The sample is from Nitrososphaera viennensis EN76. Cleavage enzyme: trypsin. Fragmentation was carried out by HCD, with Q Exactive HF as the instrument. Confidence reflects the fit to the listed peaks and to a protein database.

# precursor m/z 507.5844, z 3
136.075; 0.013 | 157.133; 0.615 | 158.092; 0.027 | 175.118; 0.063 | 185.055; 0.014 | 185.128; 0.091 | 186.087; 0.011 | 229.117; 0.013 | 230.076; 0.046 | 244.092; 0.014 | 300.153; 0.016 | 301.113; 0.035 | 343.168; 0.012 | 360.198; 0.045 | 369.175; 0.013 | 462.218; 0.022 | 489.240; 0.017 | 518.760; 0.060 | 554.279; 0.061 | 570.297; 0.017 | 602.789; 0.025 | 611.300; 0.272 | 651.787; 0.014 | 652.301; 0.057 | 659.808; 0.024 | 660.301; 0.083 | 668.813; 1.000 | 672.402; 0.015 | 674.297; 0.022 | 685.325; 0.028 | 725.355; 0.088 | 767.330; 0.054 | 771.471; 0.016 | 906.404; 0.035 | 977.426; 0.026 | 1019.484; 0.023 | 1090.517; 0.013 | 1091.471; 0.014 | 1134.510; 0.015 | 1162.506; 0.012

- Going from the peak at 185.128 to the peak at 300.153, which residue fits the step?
  The interval measures 115.025 and matches aspartate (D), residue mass 115.027.

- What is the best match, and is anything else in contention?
  AIDNALRDYENAR
Confidence: 0.99

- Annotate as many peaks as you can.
  136.075 [Imm-Y] | 157.133 [a2+] | 158.092 [y1-NH3+] | 175.118 [y1+] | 185.128 [b2+] | 186.087 [internal NA] | 229.117 [internal ID] | 230.076 [internal DN] | 244.092 [internal EN] | 300.153 [b3+] | 301.113 [internal DNA] | 343.168 [y3-NH3+] | 360.198 [y3+] | 462.218 [y7++] | 489.240 [y4+] | 518.760 [y8++] | 554.279 [y9++] | 602.789 [y10-NH3++] | 611.300 [y10++] | 652.301 [y5+] | 659.808 [y11-H2O++] | 660.301 [y11-NH3++] | 668.813 [y11++] | 725.355 [y12++] | 767.330 [y6+] | 906.404 [y7-NH3+] | 1019.484 [y8-NH3+] | 1090.517 [y9-NH3+]

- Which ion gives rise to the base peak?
  At m/z 668.813: y11++, corresponding to the last 11 residues (DNALRDYENAR), charge 2+.

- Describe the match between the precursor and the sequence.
  Calculated m/z: 507.5866; error: -4.3 ppm.

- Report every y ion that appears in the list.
  y1, y3, y4, y5, y6, y7, y8, y9, y10, y11 and y12.